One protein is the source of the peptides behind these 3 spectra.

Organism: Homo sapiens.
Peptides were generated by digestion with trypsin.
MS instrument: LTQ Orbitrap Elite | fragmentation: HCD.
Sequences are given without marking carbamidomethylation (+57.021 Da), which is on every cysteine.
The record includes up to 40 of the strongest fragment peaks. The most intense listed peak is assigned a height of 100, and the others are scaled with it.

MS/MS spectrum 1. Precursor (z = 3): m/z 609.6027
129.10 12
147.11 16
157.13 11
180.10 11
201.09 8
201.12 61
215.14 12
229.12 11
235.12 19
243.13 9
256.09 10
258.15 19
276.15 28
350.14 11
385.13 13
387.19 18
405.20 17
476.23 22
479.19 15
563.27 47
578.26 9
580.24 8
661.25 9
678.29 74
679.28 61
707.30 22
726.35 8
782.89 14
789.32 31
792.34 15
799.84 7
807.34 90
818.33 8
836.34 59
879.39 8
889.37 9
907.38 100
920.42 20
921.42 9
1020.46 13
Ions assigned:
* 147.11 = y1 +K
* 276.15 = y2 +E
* 405.20 = y3 +E
* 476.23 = y4 +A
* 563.27 = y5 +S
* 678.29 = y6 +D
* 807.34 = y7 +E
* 920.42 = y8 +L
* 799.84 = y14²⁺
* 229.12 = b2 +DL
* 578.26 = b5 +PHD
* 707.30 = b6 +E
* 836.34 = b7 +E
* 907.38 = b8 +A
* 1020.46 = b9 +L
* 129.10 = y1-H2O
* 258.15 = y2-H2O
* 387.19 = y3-H2O
* 789.32 = y7-H2O
* 818.33 = b7-H2O
* 889.37 = b8-H2O
* 201.12 = a2
* 879.39 = a8
* 201.09 = internal EA
* 215.14 = internal LE-CO
* 235.12 = internal PH
* 243.13 = internal LE
* 350.14 = internal PHD
* 479.19 = internal PHDE
ID: DLPHDEEALEDSAEEK 0.99

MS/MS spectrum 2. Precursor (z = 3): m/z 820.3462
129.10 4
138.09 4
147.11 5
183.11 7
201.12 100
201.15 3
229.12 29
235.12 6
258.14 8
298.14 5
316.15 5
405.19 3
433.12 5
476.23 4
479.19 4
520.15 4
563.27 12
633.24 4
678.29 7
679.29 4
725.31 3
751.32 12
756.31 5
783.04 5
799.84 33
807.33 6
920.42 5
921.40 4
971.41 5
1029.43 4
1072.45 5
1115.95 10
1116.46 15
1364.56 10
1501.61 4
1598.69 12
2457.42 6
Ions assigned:
* 147.11 = y1 +K
* 405.19 = y3 +EE
* 476.23 = y4 +A
* 563.27 = y5 +S
* 678.29 = y6 +D
* 807.33 = y7 +E
* 920.42 = y8 +L
* 1364.56 = y12
* 1501.61 = y13 +H
* 751.32 = y13²⁺
* 1598.69 = y14 +P
* 799.84 = y14²⁺
* 971.41 = y17²⁺ +DDL
* 1072.45 = y19²⁺ +SD
* 1115.95 = y20²⁺ +S
* 229.12 = b2 +DL
* 316.15 = b3 +S
* 633.24 = b6 +SDD
* 129.10 = y1-H2O
* 258.14 = y2-H2O
* 298.14 = b3-H2O
* 201.12 = a2
* 235.12 = internal PH
* 433.12 = internal SDDD
* 479.19 = internal PHDE
* 1116.46 = y20²⁺ iso1
ID: DLSSDDDLPHDEEALEDSAEEK 0.99

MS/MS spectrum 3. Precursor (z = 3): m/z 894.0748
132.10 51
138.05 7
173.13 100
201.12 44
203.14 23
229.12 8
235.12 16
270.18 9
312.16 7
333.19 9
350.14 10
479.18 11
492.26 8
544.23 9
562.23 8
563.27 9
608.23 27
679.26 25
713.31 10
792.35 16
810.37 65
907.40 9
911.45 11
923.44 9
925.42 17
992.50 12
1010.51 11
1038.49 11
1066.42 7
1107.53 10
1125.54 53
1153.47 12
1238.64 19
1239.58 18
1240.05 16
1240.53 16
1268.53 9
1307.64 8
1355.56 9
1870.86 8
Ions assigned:
* 132.10 = y1 +L
* 203.14 = y2 +A
* 713.31 = y6
* 810.37 = y7 +P
* 923.44 = y8 +L
* 1038.49 = y9 +D
* 1268.53 = y11 +DD
* 1355.56 = y12 +S
* 1240.53 = y22²⁺
* 201.12 = b2 +SL
* 911.45 = b8
* 1010.51 = b9 +V
* 1125.54 = b10 +D
* 563.27 = b10²⁺
* 1238.64 = b11 +L
* 1870.86 = b17
* 792.35 = y7-H2O
* 312.16 = b3-H2O
* 992.50 = b9-H2O
* 1107.53 = b10-H2O
* 1307.64 = b12-H2O
* 173.13 = a2
* 229.12 = internal DL
* 235.12 = internal PH
* 350.14 = internal PHD
* 479.18 = internal PHDE
* 608.23 = internal PHDEE
* 679.26 = internal PHDEEA
ID: SLEETLHTVDLSSDDDLPHDEEAL 0.99

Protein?
Caveolae-associated protein 2 (CAVIN2, O95810).

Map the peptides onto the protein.
SLEETLHTVDLSSDDDLPHDEEAL (192-215), DLSSDDDLPHDEEALEDSAEEK (201-222), DLPHDEEALEDSAEEK (207-222).

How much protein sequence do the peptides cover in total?
7%, that is 31 of 425 residues.